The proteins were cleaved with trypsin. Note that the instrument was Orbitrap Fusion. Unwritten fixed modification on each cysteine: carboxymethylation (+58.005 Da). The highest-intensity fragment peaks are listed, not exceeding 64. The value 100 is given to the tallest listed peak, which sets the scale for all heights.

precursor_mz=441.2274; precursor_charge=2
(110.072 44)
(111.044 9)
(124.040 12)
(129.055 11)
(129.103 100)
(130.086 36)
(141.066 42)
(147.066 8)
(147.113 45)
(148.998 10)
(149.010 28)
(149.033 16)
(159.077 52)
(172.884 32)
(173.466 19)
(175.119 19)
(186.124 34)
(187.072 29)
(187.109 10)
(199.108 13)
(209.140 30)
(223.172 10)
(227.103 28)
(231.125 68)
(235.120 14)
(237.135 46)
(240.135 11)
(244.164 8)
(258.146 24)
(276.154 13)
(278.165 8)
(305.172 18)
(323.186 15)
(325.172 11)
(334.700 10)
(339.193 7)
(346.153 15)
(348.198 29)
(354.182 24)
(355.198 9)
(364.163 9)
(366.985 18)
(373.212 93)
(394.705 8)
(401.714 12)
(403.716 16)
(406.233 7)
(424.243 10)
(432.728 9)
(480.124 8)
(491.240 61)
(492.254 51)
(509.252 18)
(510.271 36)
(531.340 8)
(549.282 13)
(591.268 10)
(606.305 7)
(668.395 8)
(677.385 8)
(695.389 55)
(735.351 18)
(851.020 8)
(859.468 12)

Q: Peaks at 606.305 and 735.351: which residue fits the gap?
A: A difference of 129.046 is observed; it matches glutamate (E), residue mass 129.043.

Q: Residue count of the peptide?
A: The peptide is 8 residues long.

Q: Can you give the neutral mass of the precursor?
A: 880.440 Da. Working: subtract the proton mass 1.00728 from the m/z, then multiply by 2.

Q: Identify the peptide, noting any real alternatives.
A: GEGKHPEK
Confidence in the match: high, 98%
Close rivals: none

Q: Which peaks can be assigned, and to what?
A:
110.07	imm. H
129.10	y1-H2O
130.09	y1-NH3
147.11	y1
159.08	a2
186.12	internal GK
187.07	b2
199.11	internal PE-CO
227.10	internal PE
235.12	internal HP
258.15	y2-H2O
276.15	y2
323.19	internal GKH
339.19	y6-H2O 2+
346.15	internal HPE-H2O
348.20	y6 2+
354.18	b4-H2O
355.20	y3-H2O
364.16	internal HPE
373.21	y3
403.72	y7-H2O 2+
491.24	b5-H2O
509.25	b5
510.27	y4
606.31	b6
677.39	y6-H2O
695.39	y6
735.35	b7

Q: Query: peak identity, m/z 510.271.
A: m/z 510.271 is assigned as y4, that is, the last 4 residues (HPEK), charge 1+.

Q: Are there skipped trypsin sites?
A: Missed after K4; count 1.